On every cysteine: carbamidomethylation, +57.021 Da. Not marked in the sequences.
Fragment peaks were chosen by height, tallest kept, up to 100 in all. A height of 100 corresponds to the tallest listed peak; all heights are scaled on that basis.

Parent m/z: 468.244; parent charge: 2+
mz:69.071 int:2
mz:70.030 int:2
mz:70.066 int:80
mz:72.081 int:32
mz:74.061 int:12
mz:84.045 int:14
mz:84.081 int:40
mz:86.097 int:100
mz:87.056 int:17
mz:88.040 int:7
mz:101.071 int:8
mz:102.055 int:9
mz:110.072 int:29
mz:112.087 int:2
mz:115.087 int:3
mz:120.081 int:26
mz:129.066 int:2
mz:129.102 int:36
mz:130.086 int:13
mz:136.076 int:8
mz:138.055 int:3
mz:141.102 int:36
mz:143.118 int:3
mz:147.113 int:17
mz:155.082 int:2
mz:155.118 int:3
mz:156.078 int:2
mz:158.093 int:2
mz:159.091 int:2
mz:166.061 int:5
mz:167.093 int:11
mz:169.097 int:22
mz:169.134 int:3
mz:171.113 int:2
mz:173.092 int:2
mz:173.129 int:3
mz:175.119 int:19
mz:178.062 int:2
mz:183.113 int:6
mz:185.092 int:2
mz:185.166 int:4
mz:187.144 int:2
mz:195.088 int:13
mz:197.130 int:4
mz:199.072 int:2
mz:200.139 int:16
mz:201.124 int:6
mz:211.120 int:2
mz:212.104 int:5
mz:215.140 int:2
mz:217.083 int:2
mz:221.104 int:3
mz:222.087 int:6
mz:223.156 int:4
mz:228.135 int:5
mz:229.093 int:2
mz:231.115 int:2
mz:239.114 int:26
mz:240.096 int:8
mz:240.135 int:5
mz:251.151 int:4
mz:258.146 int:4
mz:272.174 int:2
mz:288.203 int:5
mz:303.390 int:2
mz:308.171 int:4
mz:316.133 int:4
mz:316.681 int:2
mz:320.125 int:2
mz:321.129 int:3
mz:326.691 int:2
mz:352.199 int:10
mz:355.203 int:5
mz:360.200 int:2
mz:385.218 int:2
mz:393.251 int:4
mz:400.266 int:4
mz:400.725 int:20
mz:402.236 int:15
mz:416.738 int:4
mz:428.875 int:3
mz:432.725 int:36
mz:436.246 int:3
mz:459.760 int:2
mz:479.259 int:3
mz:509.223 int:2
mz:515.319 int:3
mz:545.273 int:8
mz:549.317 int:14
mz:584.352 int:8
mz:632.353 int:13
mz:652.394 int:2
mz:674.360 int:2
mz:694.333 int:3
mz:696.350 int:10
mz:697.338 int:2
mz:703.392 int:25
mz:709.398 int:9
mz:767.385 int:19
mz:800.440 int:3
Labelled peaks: 175.119 [y1 +R]; 288.203 [y2 +I]; 549.317 [y4 +FN]; 696.350 [y5 +M(ox)]; 767.385 [y6 +A]; 432.725 [y7++ +P]; 169.097 [b2 +AP]; 240.135 [b3 +A]; 158.093 [y1-NH3]; 385.218 [y3-NH3]; 632.353 [y5-CH4SO]; 703.392 [y6-CH4SO]; 800.440 [y7-CH4SO]; 400.725 [y7-CH4SO++]; 141.102 [a2]; 436.246 [precursor-CH4SO++]; 316.133 [int. PAM(ox)]; 70.066 [imm. P]; 86.097 [imm. L/I]; 87.056 [imm. N]; 112.087 [imm. R-NH3]; 120.081 [imm. F]
First choice: APAM(ox)FNIR
ID confidence: firm, 99%
Elemental formula: C41H66N12O11S
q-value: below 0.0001
Protein match: Small ribosomal subunit protein eS1 (RPS3A, P61247)
Position in protein: 35-42
Protein's organism: Homo sapiens
Stretches of unproven order: F5-N6

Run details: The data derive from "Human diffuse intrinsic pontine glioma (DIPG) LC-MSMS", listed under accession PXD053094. Sample organism: Homo sapiens. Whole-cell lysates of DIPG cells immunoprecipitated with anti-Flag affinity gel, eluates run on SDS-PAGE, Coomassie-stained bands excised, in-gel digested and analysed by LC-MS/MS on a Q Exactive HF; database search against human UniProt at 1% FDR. Sample conditions: material: anti-Flag immunoprecipitate from whole-cell lysate; extract: Flag affinity pull-down, SDS-PAGE gel bands. The protein sample was treated with trypsin for digestion. How were the spectra acquired? On Q Exactive HF, using HCD.